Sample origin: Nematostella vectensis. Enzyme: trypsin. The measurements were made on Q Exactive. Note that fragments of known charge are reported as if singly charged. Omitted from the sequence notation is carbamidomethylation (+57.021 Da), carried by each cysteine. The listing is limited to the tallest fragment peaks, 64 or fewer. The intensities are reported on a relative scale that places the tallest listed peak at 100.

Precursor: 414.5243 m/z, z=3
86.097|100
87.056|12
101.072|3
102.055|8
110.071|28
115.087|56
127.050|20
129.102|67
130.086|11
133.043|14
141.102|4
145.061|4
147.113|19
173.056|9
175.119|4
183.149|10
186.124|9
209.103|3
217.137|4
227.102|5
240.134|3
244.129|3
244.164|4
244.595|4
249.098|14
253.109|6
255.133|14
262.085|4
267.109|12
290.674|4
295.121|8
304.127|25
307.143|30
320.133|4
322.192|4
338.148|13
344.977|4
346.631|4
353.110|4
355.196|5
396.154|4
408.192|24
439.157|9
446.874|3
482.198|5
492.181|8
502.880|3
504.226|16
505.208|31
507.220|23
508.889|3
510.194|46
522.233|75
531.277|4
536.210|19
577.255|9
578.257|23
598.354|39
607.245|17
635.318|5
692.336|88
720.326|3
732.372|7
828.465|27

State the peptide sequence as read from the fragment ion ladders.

The 3+ precursor ion, m/z 414.5243, has neutral mass 1240.551 Da.

y ladder as read from the C-terminus, with water plus a proton (19.018) as the base:
y1 147.113: +128.095 = K
y2 307.143: +160.030 = C(+57.02)
y3 408.192: +101.049 = T
y4 522.233: +114.041 = N
y5 635.318: +113.085 = L/I
y6 732.372: +97.054 = P
Remaining mass between the last y ion and MH+: 509.19 = a gap (residues unknown)

Start at 1.007 (a proton) and follow the b series from the N-terminus:
b2 173.056: +172.049 = a gap consistent with D + G
b4 439.157: +266.101 = a gap consistent with E + H
b5 510.194: +71.037 = A
b6 607.245: +97.051 = P
b7 720.326: +113.081 = L/I

So far the sequence reads (172.049 Da)(266.101 Da)APLNTCK, with masses in place of the unread parts. Any L could be I.

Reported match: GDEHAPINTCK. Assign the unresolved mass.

GD weighs 172.048, for the gap of 172.049.
EH weighs 266.102, for the gap of 266.101.
Peptide mass: 1240.551 Da (calculated).

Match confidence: secure
Marked peaks: immonium L/I at 86.10, immonium N at 87.06, immonium E at 102.06, immonium H at 110.07, y1-H2O at 129.10, y1-NH3 at 130.09, immonium C(cam) at 133.04, a2 at 145.06, y1 at 147.11, b2 at 173.06, int HA at 209.10, int EH-H2O at 249.10, y4-NH3(2+) at 253.11, int TC at 262.09, int EH at 267.11, b6-H2O(2+) at 295.12, b6(2+) at 304.13, y2 at 307.14, int EHA-H2O at 320.13, int EHA at 338.15, y3 at 408.19, b4 at 439.16, a5 at 482.20, b5-H2O at 492.18, y4-H2O at 504.23, y4-NH3 at 505.21, b5 at 510.19, y4 at 522.23, b6 at 607.25, y5 at 635.32, a7 at 692.34, b7 at 720.33, y6 at 732.37